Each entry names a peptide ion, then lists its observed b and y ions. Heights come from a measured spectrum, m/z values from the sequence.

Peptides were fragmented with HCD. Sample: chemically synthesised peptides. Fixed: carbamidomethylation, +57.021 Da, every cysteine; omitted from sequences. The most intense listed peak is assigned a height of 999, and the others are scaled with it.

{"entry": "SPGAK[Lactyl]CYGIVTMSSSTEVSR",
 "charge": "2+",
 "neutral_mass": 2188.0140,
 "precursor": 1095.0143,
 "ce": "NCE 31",
 "ions": [[175.119, 603, "y1"], [185.092, 122, "b2"], [242.114, 110, "b3"], [262.151, 629, "y2"], [313.151, 376, "b4"], [361.219, 186, "y3"], [490.262, 223, "y4"], [513.267, 876, "b5"], [591.310, 36, "y5"], [673.297, 28, "b6"], [678.342, 339, "y6"], [765.374, 190, "y7"], [799.863, 47, "b15^2"], [838.885, 49, "y15^2"], [852.406, 613, "y8"], [893.382, 135, "b8"], [974.461, 55, "y17^2"], [983.446, 36, "y9"], [1002.972, 171, "y18^2"], [1006.466, 211, "b9"], [1084.494, 804, "y10"], [1105.535, 62, "b10"], [1183.562, 690, "y11"], [1296.646, 91, "y12"], [1353.668, 999, "y13"], [1516.731, 161, "y14"]]}

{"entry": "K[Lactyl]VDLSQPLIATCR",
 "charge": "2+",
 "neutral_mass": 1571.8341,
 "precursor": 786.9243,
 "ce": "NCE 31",
 "ions": [[175.119, 318, "y1"], [300.192, 558, "b2"], [415.219, 999, "b3"], [528.303, 286, "b4"], [569.329, 16, "b10^2"], [615.335, 76, "b5"], [620.318, 23, "y5"], [686.866, 7, "y12^2"], [733.403, 12, "y6"], [743.393, 93, "b6"], [840.446, 9, "b7"]]}

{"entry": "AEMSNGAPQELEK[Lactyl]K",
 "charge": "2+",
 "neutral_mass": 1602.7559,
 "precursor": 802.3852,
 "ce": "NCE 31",
 "ions": [[147.113, 166, "y1"], [201.087, 606, "b2"], [332.127, 105, "b3"], [347.229, 260, "y2"], [419.159, 62, "b4"], [472.258, 116, "y7^2"], [476.271, 250, "y3"], [507.777, 11, "y8^2"], [533.202, 11, "b5"], [536.288, 3, "y9^2"], [589.356, 136, "y4"], [590.224, 26, "b6"], [593.309, 7, "y10^2"], [636.825, 8, "y11^2"], [661.261, 28, "b7"], [702.345, 30, "y12^2"], [718.398, 107, "y5"], [766.867, 9, "y13^2"], [846.457, 36, "y6"], [886.372, 5, "b9"], [943.509, 999, "y7"], [1014.547, 95, "y8"], [1071.568, 265, "y9"], [1185.611, 156, "y10"], [1272.643, 224, "y11"], [1403.683, 52, "y12"], [1457.658, 6, "b13"]]}

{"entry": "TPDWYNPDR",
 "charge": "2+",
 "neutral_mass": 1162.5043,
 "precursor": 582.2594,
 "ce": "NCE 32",
 "ions": [[175.119, 911, "y1"], [199.108, 414, "b2"], [290.146, 15, "y2"], [314.135, 406, "b3"], [387.199, 514, "y3"], [425.696, 63, "y6^2"], [500.214, 163, "b4"], [501.242, 691, "y4"], [531.736, 899, "y8^2"], [663.277, 79, "b5"], [664.305, 906, "y5"], [850.384, 999, "y6"], [965.411, 990, "y7"], [989.400, 29, "b8"], [1062.464, 178, "y8"]]}

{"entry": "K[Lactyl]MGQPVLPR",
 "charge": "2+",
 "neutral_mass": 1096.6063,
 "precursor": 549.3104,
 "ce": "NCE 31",
 "ions": [[175.119, 341, "y1"], [272.172, 375, "y2"], [291.192, 48, "y5^2"], [332.164, 320, "b2"], [357.186, 31, "b6^2"], [385.256, 167, "y3"], [389.185, 204, "b3"], [413.728, 2, "b7^2"], [484.324, 17, "y4"], [517.244, 174, "b4"], [581.377, 999, "y5"], [614.297, 10, "b5"], [709.436, 54, "y6"], [766.457, 913, "y7"], [826.449, 22, "b7"], [897.497, 510, "y8"]]}